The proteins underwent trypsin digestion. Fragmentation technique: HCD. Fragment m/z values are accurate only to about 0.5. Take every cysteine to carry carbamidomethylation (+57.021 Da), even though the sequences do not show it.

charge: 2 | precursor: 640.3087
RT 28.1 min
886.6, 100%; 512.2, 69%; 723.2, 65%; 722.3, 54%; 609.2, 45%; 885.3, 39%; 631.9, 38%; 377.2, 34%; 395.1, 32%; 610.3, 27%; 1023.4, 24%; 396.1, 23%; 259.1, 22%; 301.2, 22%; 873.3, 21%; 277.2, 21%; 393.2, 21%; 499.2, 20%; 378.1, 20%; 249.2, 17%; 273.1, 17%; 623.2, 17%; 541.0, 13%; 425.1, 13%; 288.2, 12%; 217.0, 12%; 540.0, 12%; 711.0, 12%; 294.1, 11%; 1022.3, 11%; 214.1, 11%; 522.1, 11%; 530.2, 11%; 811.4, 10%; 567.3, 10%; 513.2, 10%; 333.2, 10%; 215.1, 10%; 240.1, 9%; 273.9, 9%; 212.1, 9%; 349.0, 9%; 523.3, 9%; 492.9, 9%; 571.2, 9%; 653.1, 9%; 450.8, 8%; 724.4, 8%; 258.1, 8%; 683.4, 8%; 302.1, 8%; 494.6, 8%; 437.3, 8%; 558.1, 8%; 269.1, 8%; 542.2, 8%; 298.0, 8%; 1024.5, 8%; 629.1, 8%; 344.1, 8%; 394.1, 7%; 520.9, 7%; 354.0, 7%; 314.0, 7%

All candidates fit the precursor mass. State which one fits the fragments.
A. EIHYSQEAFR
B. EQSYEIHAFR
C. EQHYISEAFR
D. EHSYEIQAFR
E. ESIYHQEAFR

Pick C, EQHYISEAFR.

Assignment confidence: high
Interpreted peaks:
393.2: y(3)
522.1: y(4)
609.2: y(5)
722.3: y(6)
885.3: y(7)
512.2: y(8)^2+
258.1: b(2)
395.1: b(3)
558.1: b(4)
240.1: b(2)-H2O
377.2: b(3)-H2O
541.0: b(4)-NH3
530.2: a(4)
394.1: y(3) iso1